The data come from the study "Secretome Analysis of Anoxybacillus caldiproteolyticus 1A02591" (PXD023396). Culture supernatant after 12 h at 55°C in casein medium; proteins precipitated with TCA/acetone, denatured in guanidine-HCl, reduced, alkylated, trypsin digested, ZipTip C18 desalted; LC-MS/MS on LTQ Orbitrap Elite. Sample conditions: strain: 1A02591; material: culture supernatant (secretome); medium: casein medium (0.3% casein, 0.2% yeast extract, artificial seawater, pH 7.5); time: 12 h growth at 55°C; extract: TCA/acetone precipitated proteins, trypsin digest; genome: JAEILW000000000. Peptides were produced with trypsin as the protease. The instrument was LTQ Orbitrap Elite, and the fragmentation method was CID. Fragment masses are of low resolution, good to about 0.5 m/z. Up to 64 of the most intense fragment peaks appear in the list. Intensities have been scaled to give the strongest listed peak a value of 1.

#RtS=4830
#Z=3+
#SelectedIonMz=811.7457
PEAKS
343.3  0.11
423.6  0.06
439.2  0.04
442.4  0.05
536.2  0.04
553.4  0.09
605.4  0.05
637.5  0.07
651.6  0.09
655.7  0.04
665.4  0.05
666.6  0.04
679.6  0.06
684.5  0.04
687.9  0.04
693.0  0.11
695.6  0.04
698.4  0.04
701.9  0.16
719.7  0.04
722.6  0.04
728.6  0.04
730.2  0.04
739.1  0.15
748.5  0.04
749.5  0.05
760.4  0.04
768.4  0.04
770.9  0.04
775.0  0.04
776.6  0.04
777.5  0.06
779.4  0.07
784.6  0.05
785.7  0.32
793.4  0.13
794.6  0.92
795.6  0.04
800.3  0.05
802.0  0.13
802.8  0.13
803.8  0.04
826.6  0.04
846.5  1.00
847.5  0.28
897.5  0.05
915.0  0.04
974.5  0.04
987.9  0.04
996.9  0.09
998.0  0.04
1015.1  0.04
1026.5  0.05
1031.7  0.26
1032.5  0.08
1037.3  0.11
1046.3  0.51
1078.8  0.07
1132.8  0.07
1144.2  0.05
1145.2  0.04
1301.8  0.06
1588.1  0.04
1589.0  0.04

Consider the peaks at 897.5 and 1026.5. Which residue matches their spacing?
The peaks are 129.0 apart, matching glutamate (E) with residue mass 129.0.

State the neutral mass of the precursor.
It is 2432.215 Da, since (m/z − 1.00728) × 3 gives that value.

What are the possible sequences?
LSQNFHVAEQFTGQPGSYVPVK
Confidence in the match: firm, 99%

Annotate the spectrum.
- 343.3: y3
- 442.4: y4
- 605.4: y5
- 651.6: b11^2
- 693.0: b12-H2O^2
- 701.9: b12^2
- 739.1: y20-H2O^3
- 749.5: y7
- 785.7: b14-H2O^2
- 794.6: b14^2
- 826.6: b7
- 846.5: y8
- 847.5: y8 isotope
- 897.5: b8
- 915.0: b17^2
- 996.9: b18^2
- 1026.5: b9
- 1031.7: y10
- 1032.5: y10 isotope
- 1037.3: b19-H2O^2
- 1046.3: b19^2
- 1132.8: y11
- 1144.2: b21^2
- 1301.8: b11

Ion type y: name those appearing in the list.
y3, y4, y5, y7, y8, y10 and y11.